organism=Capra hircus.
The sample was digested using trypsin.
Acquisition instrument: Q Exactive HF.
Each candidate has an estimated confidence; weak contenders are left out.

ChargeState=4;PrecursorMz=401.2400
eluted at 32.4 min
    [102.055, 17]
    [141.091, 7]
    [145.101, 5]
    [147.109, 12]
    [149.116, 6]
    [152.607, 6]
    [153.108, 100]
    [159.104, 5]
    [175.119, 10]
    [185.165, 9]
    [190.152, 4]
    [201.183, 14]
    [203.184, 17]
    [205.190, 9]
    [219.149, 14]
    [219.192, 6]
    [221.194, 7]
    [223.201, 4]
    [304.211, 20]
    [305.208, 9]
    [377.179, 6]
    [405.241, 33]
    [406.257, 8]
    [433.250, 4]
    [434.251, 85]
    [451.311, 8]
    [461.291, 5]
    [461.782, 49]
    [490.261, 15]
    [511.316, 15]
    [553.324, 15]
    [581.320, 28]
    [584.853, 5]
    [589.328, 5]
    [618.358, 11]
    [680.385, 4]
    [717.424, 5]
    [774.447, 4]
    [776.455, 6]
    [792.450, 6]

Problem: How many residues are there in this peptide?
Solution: It contains 8 residues.

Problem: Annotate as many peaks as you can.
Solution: 102.055 imm E, 304.211 y(2)^2+, 305.208 whole tag, 405.241 y(4)^2+, 406.257 a(1), 434.251 b(1), 451.311 y(1), 461.782 y(5)^2+, 511.316 y(6)^2+, 553.324 a(2), 581.320 b(2), 584.853 y(7)^2+, 680.385 b(3), 792.450 y(4)-NH3

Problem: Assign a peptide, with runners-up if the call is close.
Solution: {"[iTRAQ8plex]-EFVISDRK[iTRAQ8plex]": "confident, 99%"}

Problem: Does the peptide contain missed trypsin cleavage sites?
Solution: Total missed: 1 (after R7).

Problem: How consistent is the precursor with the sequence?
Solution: The error is -5.6 ppm relative to the theoretical m/z of 401.2422.

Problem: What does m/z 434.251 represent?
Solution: Identity of m/z 434.251: b(1) - the first residue (E), charge 1+.